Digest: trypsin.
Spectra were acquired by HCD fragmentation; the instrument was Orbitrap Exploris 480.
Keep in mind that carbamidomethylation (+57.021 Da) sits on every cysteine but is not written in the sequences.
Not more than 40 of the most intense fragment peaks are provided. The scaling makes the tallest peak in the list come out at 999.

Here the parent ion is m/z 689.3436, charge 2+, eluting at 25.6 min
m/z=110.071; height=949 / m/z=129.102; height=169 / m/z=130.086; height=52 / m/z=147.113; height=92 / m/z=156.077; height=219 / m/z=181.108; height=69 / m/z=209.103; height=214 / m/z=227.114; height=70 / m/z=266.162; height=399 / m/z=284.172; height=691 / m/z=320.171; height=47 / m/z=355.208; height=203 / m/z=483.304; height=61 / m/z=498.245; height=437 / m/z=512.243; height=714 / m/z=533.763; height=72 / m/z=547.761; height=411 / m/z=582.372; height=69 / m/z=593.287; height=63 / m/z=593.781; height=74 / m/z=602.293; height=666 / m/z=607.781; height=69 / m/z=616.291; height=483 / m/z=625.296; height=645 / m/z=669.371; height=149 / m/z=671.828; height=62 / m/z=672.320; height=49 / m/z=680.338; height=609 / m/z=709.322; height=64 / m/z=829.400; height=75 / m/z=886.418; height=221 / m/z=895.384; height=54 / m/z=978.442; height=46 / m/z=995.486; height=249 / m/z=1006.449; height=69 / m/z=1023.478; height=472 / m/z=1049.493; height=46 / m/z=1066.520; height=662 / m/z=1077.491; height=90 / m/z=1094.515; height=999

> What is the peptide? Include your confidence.
RVVQGECGHAHK
Confidence in the match: 0.99
Competing matches: none

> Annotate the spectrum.
imm. H	110.071
y1-H2O+	129.102
y1-NH3+	130.086
y1+	147.113
int HA-CO	181.108
int HA	209.103
y2-H2O+	266.162
y2+	284.172
y3+	355.208
b4+	483.304
b9++	512.243
b10++	547.761
y11-H2O++	602.293
b11-NH3++	607.781
b11++	616.291
b6+	669.371
precursor-H2O++	680.338
y6+	709.322
b7+	829.400
b8+	886.418
y8+	895.384
a9+	995.486
b9-NH3+	1006.449
b9+	1023.478
a10+	1066.520
b10-NH3+	1077.491
b10+	1094.515

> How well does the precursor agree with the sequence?
Computed m/z 689.3439, giving -0.4 ppm error.

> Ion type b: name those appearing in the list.
b4, b6, b7, b8, b9, b10 and b11.